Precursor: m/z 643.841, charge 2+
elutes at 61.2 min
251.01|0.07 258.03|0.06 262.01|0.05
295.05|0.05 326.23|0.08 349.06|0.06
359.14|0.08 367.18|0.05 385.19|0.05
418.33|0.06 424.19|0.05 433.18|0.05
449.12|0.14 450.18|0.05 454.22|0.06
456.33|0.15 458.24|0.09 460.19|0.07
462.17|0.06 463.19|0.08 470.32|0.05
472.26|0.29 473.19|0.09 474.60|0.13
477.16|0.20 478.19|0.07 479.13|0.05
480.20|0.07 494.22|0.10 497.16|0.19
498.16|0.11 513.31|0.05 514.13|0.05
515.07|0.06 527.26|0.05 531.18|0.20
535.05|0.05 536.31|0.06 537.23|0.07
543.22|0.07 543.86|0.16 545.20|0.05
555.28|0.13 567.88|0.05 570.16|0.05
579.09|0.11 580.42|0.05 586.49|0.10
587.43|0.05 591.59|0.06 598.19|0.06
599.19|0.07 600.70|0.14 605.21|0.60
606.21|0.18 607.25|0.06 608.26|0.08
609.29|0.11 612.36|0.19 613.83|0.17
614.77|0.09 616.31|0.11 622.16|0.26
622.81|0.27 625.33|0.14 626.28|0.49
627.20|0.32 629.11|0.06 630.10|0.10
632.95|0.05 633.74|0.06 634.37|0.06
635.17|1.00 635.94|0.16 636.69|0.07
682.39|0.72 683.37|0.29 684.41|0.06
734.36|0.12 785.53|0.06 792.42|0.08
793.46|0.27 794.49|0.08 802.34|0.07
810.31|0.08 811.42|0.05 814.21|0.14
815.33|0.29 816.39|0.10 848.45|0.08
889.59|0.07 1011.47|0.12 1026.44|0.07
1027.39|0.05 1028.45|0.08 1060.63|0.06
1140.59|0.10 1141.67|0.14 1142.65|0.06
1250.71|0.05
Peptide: [Gln->pyro-Glu]-QDLHQPLPVEK
Est. probability: 0.99
Also possible: none found
Modifications: cyclisation to pyroglutamate on the N-terminus; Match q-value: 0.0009; Protein: ATP synthase subunit alpha (atpA, A0A7W0BYE1); Protein's organism: Thermaerobacillus caldiproteolyticus
Ions assigned: 258.03 (y2-H2O), 449.12 (a4), 454.22 (y4-H2O), 460.19 (b4-NH3), 472.26 (y4), 473.19 (y4 isotope), 477.16 (b4), 478.19 (b4 isotope), 605.21 (b5), 606.21 (b5 isotope), 635.17 (prec-H2O++), 682.39 (y6), 683.37 (y6 isotope), 792.42 (y7-H2O), 810.31 (y7), 811.42 (y7 isotope), 815.33 (b7), 816.39 (b7 isotope), 1011.47 (b9), 1060.63 (y9), 1140.59 (b10)

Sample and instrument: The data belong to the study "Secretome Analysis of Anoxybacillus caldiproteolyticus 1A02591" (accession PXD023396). Source species: Thermaerobacillus caldiproteolyticus. The digesting enzyme was trypsin. The mass spectrometer used was LTQ Orbitrap Elite, with CID as the fragmentation method. Fragment m/z values are accurate only to about 0.5.